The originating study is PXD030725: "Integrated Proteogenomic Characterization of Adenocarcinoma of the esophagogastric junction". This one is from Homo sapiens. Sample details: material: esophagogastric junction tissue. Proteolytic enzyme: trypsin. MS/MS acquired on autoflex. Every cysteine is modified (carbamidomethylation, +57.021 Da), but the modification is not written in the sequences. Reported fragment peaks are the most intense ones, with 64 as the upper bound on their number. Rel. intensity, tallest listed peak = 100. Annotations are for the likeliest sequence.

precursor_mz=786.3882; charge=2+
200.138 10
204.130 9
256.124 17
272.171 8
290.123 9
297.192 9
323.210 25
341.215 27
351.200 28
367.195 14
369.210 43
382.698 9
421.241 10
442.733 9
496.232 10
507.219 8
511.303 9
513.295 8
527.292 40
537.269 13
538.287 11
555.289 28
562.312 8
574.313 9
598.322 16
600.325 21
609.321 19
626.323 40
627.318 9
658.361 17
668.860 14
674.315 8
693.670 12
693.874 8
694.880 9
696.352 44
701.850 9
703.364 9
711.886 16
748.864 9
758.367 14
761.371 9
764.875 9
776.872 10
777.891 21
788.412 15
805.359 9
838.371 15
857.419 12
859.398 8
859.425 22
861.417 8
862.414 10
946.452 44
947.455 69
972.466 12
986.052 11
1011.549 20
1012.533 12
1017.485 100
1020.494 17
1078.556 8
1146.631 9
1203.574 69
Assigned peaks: 204.13 -> y_2, 367.20 -> y_3, 496.23 -> y_4, 609.32 -> y_5, 696.35 -> y_6, 859.43 -> y_7, 946.45 -> y_8, 1017.49 -> y_9, 1203.57 -> y_10, 256.12 -> b_3, 369.21 -> b_4, 555.29 -> b_5, 626.32 -> b_6, 748.86 -> y_13-H2O(2+), 351.20 -> b_4-H2O, 537.27 -> b_5-H2O, 341.22 -> a_4, 527.29 -> a_5, 777.89 -> prec-NH3(2+)
Likeliest peptide: GPTLWASYSLEYGK, 99%
PTMs: none; Chemical formula: C74H106N16O22; Calculated monoisotopic mass: 1570.7668 Da; Mass error: -3.1 ppm; Matched intensity: 51%; Bond coverage: 10 of 13; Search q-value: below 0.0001; From protein: Adenine phosphoribosyltransferase (APRT, P07741); Species: Homo sapiens; Residues the ladder does not order: G1-T3, G13-K14